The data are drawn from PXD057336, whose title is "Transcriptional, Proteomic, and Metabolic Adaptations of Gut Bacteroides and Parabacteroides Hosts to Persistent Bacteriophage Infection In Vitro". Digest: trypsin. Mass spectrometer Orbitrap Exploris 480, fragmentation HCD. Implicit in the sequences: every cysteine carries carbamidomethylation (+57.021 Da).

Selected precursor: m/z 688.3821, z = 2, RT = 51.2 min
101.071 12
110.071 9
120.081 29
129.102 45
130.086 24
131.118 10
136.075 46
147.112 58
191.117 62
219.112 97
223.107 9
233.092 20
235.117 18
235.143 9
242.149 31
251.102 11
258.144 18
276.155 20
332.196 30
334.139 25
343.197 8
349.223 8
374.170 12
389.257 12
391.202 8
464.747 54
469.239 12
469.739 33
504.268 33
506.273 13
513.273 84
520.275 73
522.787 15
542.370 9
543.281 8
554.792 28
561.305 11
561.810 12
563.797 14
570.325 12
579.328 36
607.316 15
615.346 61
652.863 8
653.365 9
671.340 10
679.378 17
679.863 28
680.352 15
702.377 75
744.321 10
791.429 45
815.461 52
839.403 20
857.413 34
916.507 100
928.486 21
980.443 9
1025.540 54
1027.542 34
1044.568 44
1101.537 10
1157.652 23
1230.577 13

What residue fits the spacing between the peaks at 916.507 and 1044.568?
The interval measures 128.061 and matches glutamine (Q), residue mass 128.059.

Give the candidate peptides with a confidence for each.
AFLQTLSPENKK
ID confidence: 99%
Not ruled out: none close

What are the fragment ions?
y1 (147.112), y5 (615.346), y6 (702.377), y7 (815.461), y8 (916.507), y9 (1044.568), y9^2+ (522.787), y10 (1157.652), y10^2+ (579.328), y11^2+ (652.863), b2 (219.112), b3 (332.196), b5 (561.305), y1-H2O (129.102), y1-NH3 (130.086), y9-NH3 (1027.542), y10-H2O^2+ (570.325), a2 (191.117), p-H2O^2+ (679.378), p-NH3^2+ (679.863), int. LQ (242.149), int. LQT (343.197), int. PENK (469.239), immonium Q (101.071), immonium F (120.081), y11^2+ isotope (653.365)
Probably mixed in: YSTPHGTIPFEK/2 at m/z 688.85, with b2 (251.102), y2 (276.155), y4 (520.275), y7 (791.429), b8 (857.413), y8 (928.486), y9 (1025.540), b10 (1101.537), b11 (1230.577)